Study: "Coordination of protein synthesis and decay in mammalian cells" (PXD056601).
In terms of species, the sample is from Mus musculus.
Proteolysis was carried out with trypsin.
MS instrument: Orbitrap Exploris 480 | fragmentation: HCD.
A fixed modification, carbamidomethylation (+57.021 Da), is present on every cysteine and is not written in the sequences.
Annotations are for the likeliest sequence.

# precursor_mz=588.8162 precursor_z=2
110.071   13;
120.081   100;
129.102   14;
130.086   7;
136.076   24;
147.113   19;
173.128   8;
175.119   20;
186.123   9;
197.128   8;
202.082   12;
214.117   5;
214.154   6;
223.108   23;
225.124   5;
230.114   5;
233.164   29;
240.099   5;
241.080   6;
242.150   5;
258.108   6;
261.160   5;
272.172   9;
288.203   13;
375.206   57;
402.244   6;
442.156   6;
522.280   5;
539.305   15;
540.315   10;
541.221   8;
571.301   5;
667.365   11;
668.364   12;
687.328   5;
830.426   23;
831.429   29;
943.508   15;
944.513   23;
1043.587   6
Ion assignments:
mz,ion
147.11,y1 +K
242.15,b2 +QL
129.10,y1-H2O
130.09,y1-NH3
225.12,b2-NH3
214.15,a2
120.08,imm F
Interpretation: QLQEFEAAIK
Probability correct: 60%
Measured neutral mass: 1175.618 Da